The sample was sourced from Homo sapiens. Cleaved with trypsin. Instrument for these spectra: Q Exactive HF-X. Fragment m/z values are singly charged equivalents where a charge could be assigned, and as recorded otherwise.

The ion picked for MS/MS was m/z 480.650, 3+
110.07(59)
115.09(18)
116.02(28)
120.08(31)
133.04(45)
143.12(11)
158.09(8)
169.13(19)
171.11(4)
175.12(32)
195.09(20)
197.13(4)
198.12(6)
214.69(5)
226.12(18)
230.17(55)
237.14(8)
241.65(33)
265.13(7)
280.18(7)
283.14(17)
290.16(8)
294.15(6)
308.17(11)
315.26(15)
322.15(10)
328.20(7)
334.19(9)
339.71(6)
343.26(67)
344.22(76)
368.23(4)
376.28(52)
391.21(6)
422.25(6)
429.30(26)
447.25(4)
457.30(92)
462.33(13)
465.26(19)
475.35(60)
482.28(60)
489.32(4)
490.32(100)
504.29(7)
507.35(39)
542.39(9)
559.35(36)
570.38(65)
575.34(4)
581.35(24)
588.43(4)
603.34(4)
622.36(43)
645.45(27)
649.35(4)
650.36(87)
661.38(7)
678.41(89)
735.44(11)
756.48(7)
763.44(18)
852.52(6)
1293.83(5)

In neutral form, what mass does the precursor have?
That works out to 1438.928 Da: (m/z − 1.00728) × 3.

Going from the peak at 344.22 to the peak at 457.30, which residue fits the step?
The gap equals 113.08 and corresponds to leucine or isoleucine (L/I), which has a residue mass of 113.08.

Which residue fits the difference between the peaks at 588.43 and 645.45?
They sit 57.02 apart, and that matches glycine (G) (residue mass 57.02).

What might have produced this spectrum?
(+229.16)-NLIPQGIVK(+229.16), almost certain, 99%

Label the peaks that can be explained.
intact tag (230.17), internal-PQG (283.14), b1 (344.22), y1 (376.28), a2 (429.30), b2 (457.30), y2 (475.35), a3 (542.39), b3 (570.38), y3 (588.43), y4 (645.45), y5-NH3 (756.48), b6 (852.52)

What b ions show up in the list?
b1, b2, b3 and b6.